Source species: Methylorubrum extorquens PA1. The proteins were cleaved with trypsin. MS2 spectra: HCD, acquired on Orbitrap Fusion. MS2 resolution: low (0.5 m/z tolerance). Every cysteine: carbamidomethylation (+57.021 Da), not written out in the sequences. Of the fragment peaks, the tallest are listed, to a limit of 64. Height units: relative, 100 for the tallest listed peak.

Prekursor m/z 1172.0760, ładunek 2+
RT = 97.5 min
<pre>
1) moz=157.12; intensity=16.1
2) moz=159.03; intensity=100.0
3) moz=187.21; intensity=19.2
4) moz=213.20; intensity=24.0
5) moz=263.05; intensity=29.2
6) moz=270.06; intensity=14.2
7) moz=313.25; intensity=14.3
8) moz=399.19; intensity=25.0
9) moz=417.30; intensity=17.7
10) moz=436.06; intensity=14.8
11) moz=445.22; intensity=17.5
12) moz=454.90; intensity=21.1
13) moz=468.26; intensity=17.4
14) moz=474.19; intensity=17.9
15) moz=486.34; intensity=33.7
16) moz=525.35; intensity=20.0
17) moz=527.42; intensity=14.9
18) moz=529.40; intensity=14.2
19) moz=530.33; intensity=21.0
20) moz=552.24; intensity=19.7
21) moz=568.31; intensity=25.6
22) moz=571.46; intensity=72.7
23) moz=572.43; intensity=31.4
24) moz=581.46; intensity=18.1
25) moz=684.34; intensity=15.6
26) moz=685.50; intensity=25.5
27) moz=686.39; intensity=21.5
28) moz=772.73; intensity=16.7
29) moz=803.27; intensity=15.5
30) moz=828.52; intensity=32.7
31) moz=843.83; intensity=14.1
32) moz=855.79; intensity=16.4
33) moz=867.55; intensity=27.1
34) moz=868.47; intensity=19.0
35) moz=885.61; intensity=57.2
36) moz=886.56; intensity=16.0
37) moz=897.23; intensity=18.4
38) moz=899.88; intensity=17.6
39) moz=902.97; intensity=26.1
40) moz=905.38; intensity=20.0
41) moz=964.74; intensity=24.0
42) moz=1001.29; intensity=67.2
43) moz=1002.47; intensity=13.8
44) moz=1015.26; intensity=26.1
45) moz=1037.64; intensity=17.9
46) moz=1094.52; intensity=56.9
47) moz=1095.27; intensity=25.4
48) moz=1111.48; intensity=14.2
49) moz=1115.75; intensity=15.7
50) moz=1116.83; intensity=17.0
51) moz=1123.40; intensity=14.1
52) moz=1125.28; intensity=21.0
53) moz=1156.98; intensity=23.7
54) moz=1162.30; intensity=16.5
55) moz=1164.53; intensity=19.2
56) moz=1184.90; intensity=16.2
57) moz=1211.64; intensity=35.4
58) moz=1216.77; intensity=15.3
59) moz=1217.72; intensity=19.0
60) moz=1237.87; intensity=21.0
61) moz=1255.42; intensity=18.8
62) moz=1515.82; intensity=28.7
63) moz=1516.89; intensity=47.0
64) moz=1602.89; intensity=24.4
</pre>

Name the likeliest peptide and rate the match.
1) GVWPDWSPTTTMVSLNPGIER, 99%

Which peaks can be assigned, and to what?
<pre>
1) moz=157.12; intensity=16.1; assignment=b2
2) moz=159.03; intensity=100.0; assignment=Imm-W
3) moz=187.21; intensity=19.2; assignment=unknown
4) moz=213.20; intensity=24.0; assignment=unknown
5) moz=263.05; intensity=29.2; assignment=unknown
6) moz=270.06; intensity=14.2; assignment=unknown
7) moz=313.25; intensity=14.3; assignment=unknown
8) moz=399.19; intensity=25.0; assignment=unknown
9) moz=417.30; intensity=17.7; assignment=y3
10) moz=436.06; intensity=14.8; assignment=unknown
11) moz=445.22; intensity=17.5; assignment=unknown
12) moz=454.90; intensity=21.1; assignment=unknown
13) moz=468.26; intensity=17.4; assignment=unknown
14) moz=474.19; intensity=17.9; assignment=unknown
15) moz=486.34; intensity=33.7; assignment=unknown
16) moz=525.35; intensity=20.0; assignment=unknown
17) moz=527.42; intensity=14.9; assignment=a5
18) moz=529.40; intensity=14.2; assignment=unknown
19) moz=530.33; intensity=21.0; assignment=unknown
20) moz=552.24; intensity=19.7; assignment=unknown
21) moz=568.31; intensity=25.6; assignment=unknown
22) moz=571.46; intensity=72.7; assignment=y5
23) moz=572.43; intensity=31.4; assignment=y5 iso1
24) moz=581.46; intensity=18.1; assignment=unknown
25) moz=684.34; intensity=15.6; assignment=unknown
26) moz=685.50; intensity=25.5; assignment=y6
27) moz=686.39; intensity=21.5; assignment=unknown
28) moz=772.73; intensity=16.7; assignment=unknown
29) moz=803.27; intensity=15.5; assignment=unknown
30) moz=828.52; intensity=32.7; assignment=b7
31) moz=843.83; intensity=14.1; assignment=unknown
32) moz=855.79; intensity=16.4; assignment=unknown
33) moz=867.55; intensity=27.1; assignment=y8-H2O
34) moz=868.47; intensity=19.0; assignment=y8-H2O iso1
35) moz=885.61; intensity=57.2; assignment=y8
36) moz=886.56; intensity=16.0; assignment=y8 iso1
37) moz=897.23; intensity=18.4; assignment=unknown
38) moz=899.88; intensity=17.6; assignment=unknown
39) moz=902.97; intensity=26.1; assignment=unknown
40) moz=905.38; intensity=20.0; assignment=unknown
41) moz=964.74; intensity=24.0; assignment=unknown
42) moz=1001.29; intensity=67.2; assignment=y18²⁺
43) moz=1002.47; intensity=13.8; assignment=unknown
44) moz=1015.26; intensity=26.1; assignment=unknown
45) moz=1037.64; intensity=17.9; assignment=unknown
46) moz=1094.52; intensity=56.9; assignment=y19²⁺
47) moz=1095.27; intensity=25.4; assignment=unknown
48) moz=1111.48; intensity=14.2; assignment=unknown
49) moz=1115.75; intensity=15.7; assignment=y10
50) moz=1116.83; intensity=17.0; assignment=unknown
51) moz=1123.40; intensity=14.1; assignment=unknown
52) moz=1125.28; intensity=21.0; assignment=unknown
53) moz=1156.98; intensity=23.7; assignment=unknown
54) moz=1162.30; intensity=16.5; assignment=unknown
55) moz=1164.53; intensity=19.2; assignment=unknown
56) moz=1184.90; intensity=16.2; assignment=unknown
57) moz=1211.64; intensity=35.4; assignment=unknown
58) moz=1216.77; intensity=15.3; assignment=y11
59) moz=1217.72; intensity=19.0; assignment=unknown
60) moz=1237.87; intensity=21.0; assignment=unknown
61) moz=1255.42; intensity=18.8; assignment=unknown
62) moz=1515.82; intensity=28.7; assignment=y14
63) moz=1516.89; intensity=47.0; assignment=unknown
64) moz=1602.89; intensity=24.4; assignment=y15
</pre>